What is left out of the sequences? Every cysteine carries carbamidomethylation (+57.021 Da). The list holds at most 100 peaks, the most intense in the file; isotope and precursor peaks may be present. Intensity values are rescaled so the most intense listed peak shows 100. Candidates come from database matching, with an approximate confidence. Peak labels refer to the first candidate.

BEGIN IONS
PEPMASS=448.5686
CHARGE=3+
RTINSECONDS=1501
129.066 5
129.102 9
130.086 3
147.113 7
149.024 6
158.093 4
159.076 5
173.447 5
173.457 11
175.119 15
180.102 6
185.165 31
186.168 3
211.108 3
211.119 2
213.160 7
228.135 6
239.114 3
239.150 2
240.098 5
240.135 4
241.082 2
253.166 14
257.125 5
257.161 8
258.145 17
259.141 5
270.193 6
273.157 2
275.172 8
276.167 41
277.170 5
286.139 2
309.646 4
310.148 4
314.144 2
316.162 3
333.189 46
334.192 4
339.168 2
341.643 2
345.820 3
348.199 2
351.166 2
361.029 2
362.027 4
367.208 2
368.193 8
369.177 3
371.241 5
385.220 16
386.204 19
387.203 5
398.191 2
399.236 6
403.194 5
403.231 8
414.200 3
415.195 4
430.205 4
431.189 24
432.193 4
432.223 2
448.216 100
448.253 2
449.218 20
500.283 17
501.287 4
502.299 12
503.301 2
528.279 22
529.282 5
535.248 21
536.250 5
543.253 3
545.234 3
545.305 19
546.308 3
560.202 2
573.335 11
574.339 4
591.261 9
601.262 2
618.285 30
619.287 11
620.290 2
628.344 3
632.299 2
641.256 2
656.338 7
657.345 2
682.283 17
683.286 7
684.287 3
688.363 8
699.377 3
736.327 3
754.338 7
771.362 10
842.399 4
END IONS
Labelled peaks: 129.10 y1-H2O; 130.09 y1-NH3; 147.11 y1; 253.17 b2-NH3; 257.16 y2-H2O; 258.15 y2-NH3; 270.19 b2; 275.17 y2; 286.14 int. N[Deamidated]AV; 371.24 a3; 385.22 y3-H2O; 386.20 y3-NH3; 399.24 b3; 403.23 y3; 414.20 int. QN[Deamidated]AV; 415.20 int. REE; 500.28 a4; 501.29 a4 iso1; 502.30 y4; 503.30 y4 iso1; 528.28 b4; 529.28 b4 iso1; 543.25 int. REEQ; 573.34 y5; 574.34 y5 iso1; 628.34 a5; 656.34 b5; 657.35 b5 iso1; 688.36 y6; 754.34 b6-NH3; 771.36 b6; 842.40 b7
Call: IREEQN[Deamidated]AVQQK [confident, 99%]
Mods: deamidation on N6; Matched intensity: 30%; Backbone bonds with an ion: 9 of 10; Residues the ladder does not order: I1-R2

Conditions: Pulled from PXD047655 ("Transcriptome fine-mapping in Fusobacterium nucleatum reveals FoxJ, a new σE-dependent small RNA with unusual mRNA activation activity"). Derived from Fusobacterium nucleatum subsp. nucleatum ATCC 23726. Experimental condition: strain: ATCC 23726; material: cells; genome: NZ_CP028109.1. Cleavage enzyme: trypsin. Spectra were recorded on Orbitrap Fusion using HCD fragmentation.